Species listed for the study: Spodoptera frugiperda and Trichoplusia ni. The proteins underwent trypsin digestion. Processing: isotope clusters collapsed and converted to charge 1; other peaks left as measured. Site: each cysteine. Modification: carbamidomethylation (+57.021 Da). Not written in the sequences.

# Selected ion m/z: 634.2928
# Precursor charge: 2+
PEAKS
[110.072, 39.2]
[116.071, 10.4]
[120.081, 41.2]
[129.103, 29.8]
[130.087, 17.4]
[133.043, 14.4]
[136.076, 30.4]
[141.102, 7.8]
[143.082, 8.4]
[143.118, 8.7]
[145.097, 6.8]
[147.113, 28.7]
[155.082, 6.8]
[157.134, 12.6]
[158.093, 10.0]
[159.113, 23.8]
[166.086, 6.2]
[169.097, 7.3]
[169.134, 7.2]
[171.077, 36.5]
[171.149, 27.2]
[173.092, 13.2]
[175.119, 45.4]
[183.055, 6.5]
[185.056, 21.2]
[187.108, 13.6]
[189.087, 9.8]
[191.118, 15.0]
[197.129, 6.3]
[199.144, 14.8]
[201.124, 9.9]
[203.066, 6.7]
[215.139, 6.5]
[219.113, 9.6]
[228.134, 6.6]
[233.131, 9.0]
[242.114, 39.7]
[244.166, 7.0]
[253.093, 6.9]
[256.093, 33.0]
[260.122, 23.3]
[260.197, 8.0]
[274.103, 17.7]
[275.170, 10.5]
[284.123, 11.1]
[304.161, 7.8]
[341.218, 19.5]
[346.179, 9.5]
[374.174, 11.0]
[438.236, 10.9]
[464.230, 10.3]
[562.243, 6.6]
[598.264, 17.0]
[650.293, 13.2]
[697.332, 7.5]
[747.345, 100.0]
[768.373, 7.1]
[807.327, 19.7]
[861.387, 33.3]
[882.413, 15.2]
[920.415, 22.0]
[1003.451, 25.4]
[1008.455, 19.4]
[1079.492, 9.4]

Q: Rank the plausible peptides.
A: STAFNPGEMTGR, probability 0.99

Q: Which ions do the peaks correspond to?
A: imm. F 120.08 | y1-NH3 158.09 | b2-H2O 171.08 | y1 175.12 | b2 189.09 | b3-H2O 242.11 | b3 260.12 | int. PGE 284.12 | y7(2+) 374.17 | y4 464.23 | y6 650.29 | y7 747.35 | y8 861.39 | y9 1008.46 | y10 1079.49

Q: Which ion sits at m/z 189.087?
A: m/z: 189.087 | Ion: b2 | Description: the first 2 residues (ST), charge 1+

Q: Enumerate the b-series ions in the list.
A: b2 and b3.

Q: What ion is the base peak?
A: That peak, m/z 747.345, is y7: the last 7 residues (PGEMTGR), charge 1+.

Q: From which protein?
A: Uncharacterized protein LOC118272067 isoform X1 (LOC118272067, A0A9R0EUK9, Spodoptera frugiperda), residues 81 to 92; number of other genes with the same peptide: 2.